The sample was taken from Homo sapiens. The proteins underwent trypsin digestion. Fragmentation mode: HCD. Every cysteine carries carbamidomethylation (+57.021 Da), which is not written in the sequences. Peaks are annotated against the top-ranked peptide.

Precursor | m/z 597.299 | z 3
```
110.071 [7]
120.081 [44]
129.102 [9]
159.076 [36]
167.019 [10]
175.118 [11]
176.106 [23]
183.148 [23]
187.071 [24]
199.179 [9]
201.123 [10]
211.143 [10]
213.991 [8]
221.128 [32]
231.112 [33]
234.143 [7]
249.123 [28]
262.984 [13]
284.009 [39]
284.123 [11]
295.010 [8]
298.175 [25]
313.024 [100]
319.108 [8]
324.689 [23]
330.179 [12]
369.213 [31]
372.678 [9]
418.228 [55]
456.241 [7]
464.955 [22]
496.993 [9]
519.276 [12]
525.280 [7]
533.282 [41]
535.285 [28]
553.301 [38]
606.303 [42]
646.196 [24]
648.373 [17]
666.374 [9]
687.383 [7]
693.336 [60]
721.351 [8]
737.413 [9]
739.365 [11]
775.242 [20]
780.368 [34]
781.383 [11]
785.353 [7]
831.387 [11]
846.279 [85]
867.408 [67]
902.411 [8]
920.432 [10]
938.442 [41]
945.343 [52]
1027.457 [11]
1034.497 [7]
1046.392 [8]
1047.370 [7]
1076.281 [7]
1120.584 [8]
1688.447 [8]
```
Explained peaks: 234.143 (y2 +SK); 418.228 (y4 +PS); 519.276 (y5 +T); 606.303 (y6 +S); 693.336 (y7 +S); 780.368 (y8 +S); 867.408 (y9 +S); 938.442 (y10 +A); 187.071 (b2 +DA); 284.123 (b3 +P); 739.365 (b8); 129.102 (y1-H2O); 920.432 (y10-H2O); 1034.497 (y11-NH3); 721.351 (b8-H2O); 159.076 (a2); 298.175 (int(PIS)); 369.213 (int(APIS))
Possible identities:
* DAPISPASIASSSSTPSSK - near certain, 99%
Intensity explained: 35% | Bond coverage: 11 of 18 | Source protein: Transducin-like enhancer protein 4 (TLE4, Q04727) | Taxon: Homo sapiens | Observed mass: 1788.875 Da